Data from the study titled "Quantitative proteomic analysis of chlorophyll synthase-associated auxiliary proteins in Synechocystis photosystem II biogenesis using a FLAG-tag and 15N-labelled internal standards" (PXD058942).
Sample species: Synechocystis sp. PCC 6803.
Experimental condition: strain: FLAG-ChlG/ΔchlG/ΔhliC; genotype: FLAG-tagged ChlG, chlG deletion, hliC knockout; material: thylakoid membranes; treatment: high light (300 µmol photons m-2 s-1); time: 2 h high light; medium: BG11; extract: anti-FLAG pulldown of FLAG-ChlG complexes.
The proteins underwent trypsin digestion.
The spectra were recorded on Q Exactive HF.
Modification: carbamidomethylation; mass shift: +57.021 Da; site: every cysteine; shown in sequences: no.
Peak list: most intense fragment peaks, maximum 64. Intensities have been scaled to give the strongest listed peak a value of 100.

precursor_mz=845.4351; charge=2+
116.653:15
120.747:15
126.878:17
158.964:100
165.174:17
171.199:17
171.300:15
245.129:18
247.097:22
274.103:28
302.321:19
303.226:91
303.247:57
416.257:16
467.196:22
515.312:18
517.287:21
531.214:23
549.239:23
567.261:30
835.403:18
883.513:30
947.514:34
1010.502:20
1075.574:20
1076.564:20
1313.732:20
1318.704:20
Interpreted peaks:
b3: 274.103
y4: 517.287
y8-CH4SO: 883.513
y8: 947.514
y9: 1075.574
Best candidate: ASDVEIQGILM[Oxidation]GVWR
Est. probability: 0.90
Formula: C74H120N20O23S | Theoretical neutral mass: 1688.8556 Da | Precursor error: +0.0 ppm | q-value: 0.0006 | Protein: Transcription regulator LexA (lexA, P73722) | Precursor neutral mass: 1688.856 Da | Stretches of unproven order: A1-D3, V4-I6, G8-M11, G12-R15